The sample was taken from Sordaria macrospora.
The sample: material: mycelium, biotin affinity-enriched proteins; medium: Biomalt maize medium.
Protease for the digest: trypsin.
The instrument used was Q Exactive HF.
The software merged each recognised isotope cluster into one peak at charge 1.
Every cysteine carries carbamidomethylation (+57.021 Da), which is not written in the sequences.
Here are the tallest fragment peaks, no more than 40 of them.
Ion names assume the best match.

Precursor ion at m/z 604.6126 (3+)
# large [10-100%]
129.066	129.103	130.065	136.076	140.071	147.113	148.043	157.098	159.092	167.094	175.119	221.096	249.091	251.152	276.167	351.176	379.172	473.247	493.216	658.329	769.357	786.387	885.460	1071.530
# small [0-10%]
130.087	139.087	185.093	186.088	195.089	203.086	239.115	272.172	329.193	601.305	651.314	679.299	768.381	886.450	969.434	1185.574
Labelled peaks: y1 +R = 175.119, y2 +P = 272.172, y3 +G = 329.193, y5 +GS = 473.247, y6 +Q = 601.305, y7 +G = 658.329, y8 +Q = 786.387, y9 +V = 885.460, y10 +W = 1071.530, y11 +N = 1185.574, b2 +M[+15.9949]T = 249.091, y8-H2O = 768.381, y8-NH3 = 769.357, b2-CH4SO = 185.093, a2 = 221.096, internal-GH-CO = 167.094, internal-QG = 186.088, internal-GH = 195.089, internal-PSGH = 379.172, internal-PSGHN = 493.216, internal-PSGHNW = 679.299, immonium W = 159.092
Suggested sequence: M[+15.9949]TPSGHNWVQGQGSGPR
Confidence: high, 99%
Molecular formula: C75H114N26O25S
Calculated monoisotopic mass: 1810.8169 Da
Mass error: -0.5 ppm
Explained intensity: 62%
Backbone bonds with an ion: 11 of 16
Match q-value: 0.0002
Protein: Elongation factor 3 (SMACR_03040, A0A8S8ZNZ7)
Location: 983-999
Taxon: Sordaria macrospora